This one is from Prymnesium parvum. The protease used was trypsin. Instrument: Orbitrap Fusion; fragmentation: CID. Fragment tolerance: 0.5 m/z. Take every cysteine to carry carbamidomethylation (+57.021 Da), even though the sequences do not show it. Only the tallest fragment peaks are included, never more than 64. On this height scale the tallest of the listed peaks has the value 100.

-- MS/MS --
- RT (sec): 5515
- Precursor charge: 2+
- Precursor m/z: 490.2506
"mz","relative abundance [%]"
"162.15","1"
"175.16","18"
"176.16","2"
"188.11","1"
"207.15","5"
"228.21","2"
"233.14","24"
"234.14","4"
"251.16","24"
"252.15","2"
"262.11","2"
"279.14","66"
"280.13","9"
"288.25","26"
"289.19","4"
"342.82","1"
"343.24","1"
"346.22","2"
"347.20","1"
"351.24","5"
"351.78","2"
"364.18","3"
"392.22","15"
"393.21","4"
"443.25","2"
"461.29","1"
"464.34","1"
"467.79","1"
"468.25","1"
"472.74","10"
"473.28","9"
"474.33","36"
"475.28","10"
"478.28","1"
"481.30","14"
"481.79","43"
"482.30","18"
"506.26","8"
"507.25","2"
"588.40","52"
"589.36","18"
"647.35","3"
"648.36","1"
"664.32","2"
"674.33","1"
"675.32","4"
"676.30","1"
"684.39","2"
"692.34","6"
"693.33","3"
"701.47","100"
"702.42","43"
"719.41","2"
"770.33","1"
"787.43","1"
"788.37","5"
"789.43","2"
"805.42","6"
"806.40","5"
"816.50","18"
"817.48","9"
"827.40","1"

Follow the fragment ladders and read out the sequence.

Precursor m/z = 490.2506, charge = 2+, neutral mass = 978.487 Da.

Reading from the C-terminal end, the y series starts at water plus a proton (19.018):
y1 175.16: +156.14 = R
y2 288.25: +113.09 = L/I
y3 474.33: +186.08 = W
y4 588.40: +114.07 = N
y5 701.47: +113.07 = L/I
y6 816.50: +115.03 = D
Going from the last y ion to the whole peptide (MH+): 162.99 = Y

b ions, from the N-terminus, starting at a proton (1.007):
b2 279.14: +278.13 = a gap that could be D + Y, or F + M, or M + M(+15.99)
b3 392.22: +113.08 = L/I
b4 506.26: +114.04 = N
b5 692.34: +186.08 = W
b6 805.42: +113.08 = L/I
Gap from the last b ion to MH+ - H2O: 156.06 = R

Answer: the peptide is YDLNWLR, with calculated mass 978.492 Da. Caveat: nothing in these steps tells L from I.

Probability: 99%
Peak annotations:
m/z 175.16: y1
m/z 288.25: y2
m/z 474.33: y3
m/z 588.40: y4
m/z 701.47: y5
m/z 351.24: y5++
m/z 816.50: y6
m/z 279.14: b2
m/z 392.22: b3
m/z 506.26: b4
m/z 692.34: b5
m/z 805.42: b6
m/z 675.32: b5-NH3
m/z 788.37: b6-NH3
m/z 251.16: a2
m/z 364.18: a3
m/z 664.32: a5
m/z 481.30: prec-H2O++
m/z 393.21: b3 M+1
m/z 475.28: y3 M+1
m/z 507.25: b4 M+1
m/z 589.36: y4 M+1
m/z 676.30: b5-NH3 M+1
m/z 693.33: b5 M+1
m/z 702.42: y5 M+1
m/z 789.43: b6-NH3 M+1
m/z 817.48: y6 M+1